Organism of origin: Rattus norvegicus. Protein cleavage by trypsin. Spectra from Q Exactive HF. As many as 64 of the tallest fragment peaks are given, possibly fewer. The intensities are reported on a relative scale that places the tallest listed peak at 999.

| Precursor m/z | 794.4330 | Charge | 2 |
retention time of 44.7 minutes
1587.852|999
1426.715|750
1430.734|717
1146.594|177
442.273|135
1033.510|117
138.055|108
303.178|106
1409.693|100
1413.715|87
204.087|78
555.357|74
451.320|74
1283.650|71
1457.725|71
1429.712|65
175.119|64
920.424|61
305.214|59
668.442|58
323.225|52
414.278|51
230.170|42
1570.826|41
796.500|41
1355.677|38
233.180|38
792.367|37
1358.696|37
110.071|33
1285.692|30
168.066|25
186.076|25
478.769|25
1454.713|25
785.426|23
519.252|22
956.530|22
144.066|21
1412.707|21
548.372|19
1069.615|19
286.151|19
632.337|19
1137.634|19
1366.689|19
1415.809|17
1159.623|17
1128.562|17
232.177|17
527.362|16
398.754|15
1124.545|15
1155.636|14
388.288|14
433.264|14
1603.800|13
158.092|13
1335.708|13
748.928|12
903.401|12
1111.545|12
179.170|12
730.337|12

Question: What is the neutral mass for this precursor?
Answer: Applying (m/z − 1.00728) × 2 yields 1586.851 Da.

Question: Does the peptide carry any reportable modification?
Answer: Yes. Modification(s): a TMTpro tag on the N-terminus and carbamidomethylation on C5.

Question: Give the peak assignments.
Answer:
110.071: imm H
158.092: y1-17
175.119: y1
286.151: y2-17
303.178: y2
305.214: cleaved tag
414.278: a1
442.273: b1
478.769: b5^2
519.252: y4
527.362: a2
555.357: b2
632.337: y5
668.442: b3
785.426: p-18^2
792.367: y6
796.500: b4
903.401: y7-17
920.424: y7
956.530: b5
1033.510: y8
1069.615: b6
1146.594: y9
1285.692: b8
1587.852: p

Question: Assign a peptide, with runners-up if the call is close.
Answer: {"(+304.21)-HLLQC(+57.02)LSEQR": "99%"}

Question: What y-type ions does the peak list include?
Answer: y1, y2, y4, y5, y6, y7, y8 and y9.

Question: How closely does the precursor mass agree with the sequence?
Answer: The mass error is -0.6 ppm, as the calculated m/z is 794.4335.

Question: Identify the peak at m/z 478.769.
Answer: m/z 478.769 is b5^2: the first 5 residues (HLLQC), charge 2+.